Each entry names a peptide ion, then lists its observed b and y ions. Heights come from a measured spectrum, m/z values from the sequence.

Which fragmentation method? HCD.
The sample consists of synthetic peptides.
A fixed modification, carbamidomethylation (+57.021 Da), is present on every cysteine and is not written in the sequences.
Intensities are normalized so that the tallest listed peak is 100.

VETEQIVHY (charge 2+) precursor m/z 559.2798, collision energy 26
182.081|2 <y1>
229.118|69 <b2>
319.140|28 <y2>
330.166|8 <b3>
394.701|1 <y6^2>
418.208|15 <y3>
445.224|12 <y7^2>
459.209|2 <b4>
468.743|3 <b8^2>
509.746|2 <y8^2>
531.293|12 <y4>
587.267|2 <b5>
659.351|17 <y5>
700.351|3 <b6>
788.394|16 <y6>
799.420|1 <b7>
889.441|100 <y7>
936.479|1 <b8>
1018.484|17 <y8>

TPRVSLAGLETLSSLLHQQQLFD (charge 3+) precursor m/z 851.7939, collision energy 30
134.045|1 <y1>
281.113|77 <y2>
355.209|2 <b3>
391.730|4 <b8^2>
394.197|10 <y3>
448.272|12 <b9^2>
454.277|2 <b4>
512.793|21 <b10^2>
541.309|5 <b5>
563.317|28 <b11^2>
571.304|2 <y9^2>
619.859|8 <b12^2>
654.393|15 <b6>
658.336|3 <y11^2>
663.375|6 <b13^2>
706.891|2 <b14^2>
714.878|4 <y12^2>
725.430|15 <b7>
763.433|5 <b15^2>
782.452|37 <b8>
819.975|3 <b16^2>
888.504|16 <b17^2>
895.536|29 <b9>
915.432|9 <y7>
952.534|40 <b18^2>
1016.563|63 <b19^2>
1024.579|29 <b10>
1028.516|6 <y8>
1080.592|100 <b20^2>
1125.626|15 <b11>
1137.134|42 <b21^2>
1141.600|3 <y9>
1228.632|4 <y10>
1238.710|6 <b12>
1315.664|7 <y11>
1325.742|2 <b13>
1412.774|2 <b14>
1428.748|3 <y12>
1525.858|6 <b15>
1638.943|14 <b16>

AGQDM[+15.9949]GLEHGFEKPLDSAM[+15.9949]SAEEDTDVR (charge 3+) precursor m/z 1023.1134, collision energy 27
175.119|13 <y1>
274.187|100 <y2>
490.262|21 <y4>
734.332|12 <y6>
813.883|7 <b15^2>
826.359|39 <y15^2>
863.374|21 <y7>
871.396|31 <b16^2>
890.407|12 <y16^2>
914.912|7 <b17^2>
934.411|11 <y8>
955.394|8 <b9>
1021.443|20 <y9>
1056.973|18 <y19^2>
1125.503|24 <y20^2>
1168.479|21 <y10>
1190.024|9 <y21^2>
1275.077|18 <y23^2>
1289.539|8 <b24^2>
1326.548|29 <y12>
1397.576|46 <b26^2>
1416.621|20 <b13>
1441.575|9 <y13>

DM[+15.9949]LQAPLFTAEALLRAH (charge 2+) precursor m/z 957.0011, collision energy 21
156.077|32 <y1>
227.114|10 <y2>
263.070|18 <b2>
376.154|19 <b3>
383.215|19 <y3>
496.299|18 <y4>
504.212|45 <b4>
575.249|100 <b5>
609.383|10 <y5>
669.880|12 <y12^2>
680.420|17 <y6>
705.399|16 <y13^2>
769.428|18 <y14^2>
785.386|11 <b7>
809.463|7 <y7>
825.970|30 <y15^2>
879.466|10 <b16^2>
880.500|13 <y8>
899.488|47 <y16^2>
932.455|16 <b8>
981.548|23 <y9>
1128.616|13 <y10>
1338.753|94 <y12>
1409.790|20 <y13>

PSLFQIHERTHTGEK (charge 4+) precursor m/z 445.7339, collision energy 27
147.113|11 <y1>
185.092|10 <b2>
298.176|4 <b3>
333.177|3 <y3>
365.516|9 <y9^3>
403.211|2 <y10^3>
412.227|3 <b7^2>
414.720|2 <y7^2>
434.225|8 <y4>
445.245|7 <b4>
449.570|1 <b11^3>
479.241|15 <y8^2>
483.253|6 <b12^3>
494.920|35 <y12^3>
502.260|4 <b13^3>
532.615|29 <y13^3>
545.274|18 <b14^3>
547.771|44 <y9^2>
561.625|46 <y14^3>
573.303|6 <b5>
604.313|29 <y10^2>
605.322|1 <b10^2>
668.342|36 <y11^2>
741.876|100 <y12^2>
798.418|2 <y13^2>
957.475|1 <y8>

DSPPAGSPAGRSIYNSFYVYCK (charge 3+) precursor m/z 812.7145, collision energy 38
147.113|22 <y1>
203.066|5 <b2>
300.119|3 <b3>
307.143|100 <y2>
397.172|3 <b4>
470.207|62 <y3>
497.241|3 <b11^2>
525.230|1 <b6>
569.275|20 <y4>
597.299|1 <b13^2>
678.831|12 <b14^2>
732.339|10 <y5>
879.407|3 <y6>
912.941|8 <y15^2>
956.457|2 <y16^2>
966.439|4 <y7>
984.967|8 <y17^2>
1020.486|10 <y18^2>
1069.012|10 <y19^2>
1080.482|2 <y8>
1243.545|2 <y9>
1356.654|4 <b14>
1443.661|2 <y11>